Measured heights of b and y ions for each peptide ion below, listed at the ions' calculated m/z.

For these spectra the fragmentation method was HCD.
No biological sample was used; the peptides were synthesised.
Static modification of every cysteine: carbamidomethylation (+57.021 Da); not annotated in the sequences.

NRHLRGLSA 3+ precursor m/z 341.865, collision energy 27
177.087;33% "y2"
204.609;8% "b3 2+"
271.151;9% "b2"
339.201;16% "b5 2+"
367.712;66% "b6 2+"
377.222;2% "y7 2+"
408.210;15% "b3"
424.254;100% "b7 2+"
467.770;87% "b8 2+"
503.294;8% "y5"
521.294;2% "b4"
616.378;9% "y6"

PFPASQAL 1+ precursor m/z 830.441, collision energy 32
132.102;2% "y1"
203.139;2% "y2"
245.128;42% "b2"
331.198;5% "y3"
342.181;10% "b3"
413.218;19% "b4"
418.230;7% "y4"
500.250;7% "b5"
586.320;100% "y6"
628.309;8% "b6"
699.346;10% "b7"
733.388;12% "y7"

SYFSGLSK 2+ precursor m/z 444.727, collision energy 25
234.145;4% "y2"
251.103;19% "b2"
319.679;2% "y6 2+"
398.171;2% "b3"
401.211;3% "y7 2+"
404.250;5% "y4"
491.282;19% "y5"
638.351;100% "y6"
801.414;3% "y7"

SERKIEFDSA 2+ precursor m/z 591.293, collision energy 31
177.087;40% "y2"
217.082;6% "b2"
292.114;7% "y3"
307.685;2% "b5 2+"
372.206;8% "b6 2+"
373.183;9% "b3"
439.182;4% "y4"
445.740;32% "b7 2+"
483.256;7% "y8 2+"
501.278;15% "b4"
503.254;100% "b8 2+"
546.770;32% "b9 2+"
614.362;27% "b5"
743.405;52% "b6"
809.404;1% "y7"
890.473;28% "b7"
965.505;2% "y8"
1005.500;41% "b8"
1092.532;1% "b9"

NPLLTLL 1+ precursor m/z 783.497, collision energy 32
212.103;45% "b2"
245.186;7% "y2"
325.187;100% "b3"
438.271;27% "b4"
539.319;21% "b5"

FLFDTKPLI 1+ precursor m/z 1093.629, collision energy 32
245.186;5% "y2"
261.160;100% "b2"
342.239;39% "y3"
408.228;15% "b3"
470.334;21% "y4"
523.255;29% "b4"
571.381;8% "y5"
624.303;25% "b5"
752.398;7% "b6"
849.451;10% "b7"
962.535;4% "b8"

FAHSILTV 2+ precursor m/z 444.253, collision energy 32
110.071;40% "immonium H"
118.086;100% "y1"
219.113;5% "b2"
219.134;100% "y2"
278.648;2% "b5 2+"
356.172;57% "b3"
385.713;4% "b7 2+"
443.204;81% "b4"
556.288;62% "b5"
669.372;38% "b6"
770.420;9% "b7"

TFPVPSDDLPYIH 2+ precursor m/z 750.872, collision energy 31
156.077;64% "y1"
249.123;32% "b2"
269.161;11% "y2"
346.176;24% "b3"
445.245;6% "b4"
528.753;100% "y9 2+"
578.288;4% "y10 2+"
626.814;6% "y11 2+"
642.361;14% "y5"
757.388;7% "y6"
872.415;5% "y7"
1056.500;100% "y9"
1155.568;4% "y10"
1252.621;14% "y11"

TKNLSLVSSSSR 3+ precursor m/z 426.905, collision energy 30
175.119;6% "y1"
230.150;4% "b2"
262.127;1% "y5 2+"
262.151;3% "y2"
349.183;14% "y3"
436.215;26% "y4"
457.277;3% "b4"
509.282;6% "b10 2+"
523.247;100% "y5"
544.309;11% "b5"
622.315;20% "y6"
657.393;21% "b6"
735.400;3% "y7"